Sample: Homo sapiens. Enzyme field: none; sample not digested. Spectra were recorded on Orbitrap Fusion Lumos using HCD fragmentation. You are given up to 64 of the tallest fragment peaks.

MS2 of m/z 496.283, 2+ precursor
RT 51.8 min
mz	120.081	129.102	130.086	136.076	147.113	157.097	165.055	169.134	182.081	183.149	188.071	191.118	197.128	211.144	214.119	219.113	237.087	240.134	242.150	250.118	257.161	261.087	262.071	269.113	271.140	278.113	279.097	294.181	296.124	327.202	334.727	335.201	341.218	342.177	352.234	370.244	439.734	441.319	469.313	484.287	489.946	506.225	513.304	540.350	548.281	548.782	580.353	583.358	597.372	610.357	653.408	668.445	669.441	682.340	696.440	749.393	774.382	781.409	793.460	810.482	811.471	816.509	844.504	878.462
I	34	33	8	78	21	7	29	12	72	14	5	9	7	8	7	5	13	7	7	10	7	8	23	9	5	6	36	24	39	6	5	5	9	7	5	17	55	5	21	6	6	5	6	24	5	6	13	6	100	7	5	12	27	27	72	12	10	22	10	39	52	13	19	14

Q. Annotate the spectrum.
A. 182.08 = y1 +Y; 296.12 = y2 +N; 257.16 = b2 +KQ; 370.24 = b3 +I; 469.31 = b4 +V; 540.35 = b5 +A; 597.37 = b6 +G; 696.44 = b7 +V; 810.48 = b8 +N; 278.11 = y2-H2O; 279.10 = y2-NH3; 506.23 = y5-NH3; 240.13 = b2-NH3; 352.23 = b3-H2O; 793.46 = b8-NH3; 441.32 = a4; 668.45 = a7; 129.10 = int. GV-CO; 157.10 = int. GV; 214.12 = int. VN; 242.15 = int. QI; 271.14 = int. GVN; 327.20 = int. VAGV; 341.22 = int. QIV; 342.18 = int. AGVN; 136.08 = immonium Y

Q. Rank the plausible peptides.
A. KQIVAGVNY, probability 99%

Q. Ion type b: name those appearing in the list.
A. b2, b3, b4, b5, b6, b7 and b8.

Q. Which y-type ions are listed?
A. y1 and y2.

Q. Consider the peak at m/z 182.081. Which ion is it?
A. Peak m/z 182.081 -> y1: the last residue (Y), charge 1+.

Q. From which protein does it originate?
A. Cystatin-C (CST3, P01034), residues 80 to 88.